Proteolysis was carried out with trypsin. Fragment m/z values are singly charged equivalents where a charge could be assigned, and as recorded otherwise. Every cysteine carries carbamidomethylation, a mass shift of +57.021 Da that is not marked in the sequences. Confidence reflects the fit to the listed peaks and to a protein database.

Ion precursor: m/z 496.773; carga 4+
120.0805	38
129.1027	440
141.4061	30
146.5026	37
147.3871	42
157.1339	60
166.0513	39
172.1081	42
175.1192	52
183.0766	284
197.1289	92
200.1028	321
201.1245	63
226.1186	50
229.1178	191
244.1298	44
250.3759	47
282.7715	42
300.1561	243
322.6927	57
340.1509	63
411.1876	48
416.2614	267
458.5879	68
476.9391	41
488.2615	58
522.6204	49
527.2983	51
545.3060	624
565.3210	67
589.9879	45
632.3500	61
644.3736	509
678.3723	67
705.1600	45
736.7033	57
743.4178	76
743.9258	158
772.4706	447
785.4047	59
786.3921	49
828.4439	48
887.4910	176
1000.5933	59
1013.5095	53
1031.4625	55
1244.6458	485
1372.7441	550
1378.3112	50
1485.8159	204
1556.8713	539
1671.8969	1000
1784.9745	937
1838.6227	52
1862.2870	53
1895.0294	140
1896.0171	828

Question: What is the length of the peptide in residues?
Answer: Residue count: 17.

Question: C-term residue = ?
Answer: Arginine, symbol R.

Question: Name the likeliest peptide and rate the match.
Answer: {"AQLDALKDELDKVELQR": "99%"}

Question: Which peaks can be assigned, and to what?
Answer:
* 172.11 = a2
* 175.12 = y1
* 183.08 = b2-NH3
* 200.10 = b2
* 201.12 = int(LD-CO)
* 229.12 = int(LD)
* 244.13 = int(KD)
* 300.16 = int(LDA)
* 322.69 = y5++
* 411.19 = b4-NH3
* 416.26 = y3
* 527.30 = y4-H2O
* 545.31 = y4
* 565.32 = y9++
* 644.37 = y5
* 678.37 = y11-NH3++
* 743.42 = y12++
* 772.47 = y6
* 887.49 = y7
* 1000.59 = y8
* 1244.65 = y10
* 1372.74 = y11
* 1485.82 = y12
* 1556.87 = y13
* 1671.90 = y14
* 1784.97 = y15
* 1895.03 = y16-H2O
* 1896.02 = y16-NH3

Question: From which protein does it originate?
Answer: Protein hook (LOC113496462, A0A7E5VTM7, Trichoplusia ni), residues 248 to 264.

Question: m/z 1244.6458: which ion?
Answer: m/z 1244.6458 is y10: the last 10 residues (DELDKVELQR), charge 1+.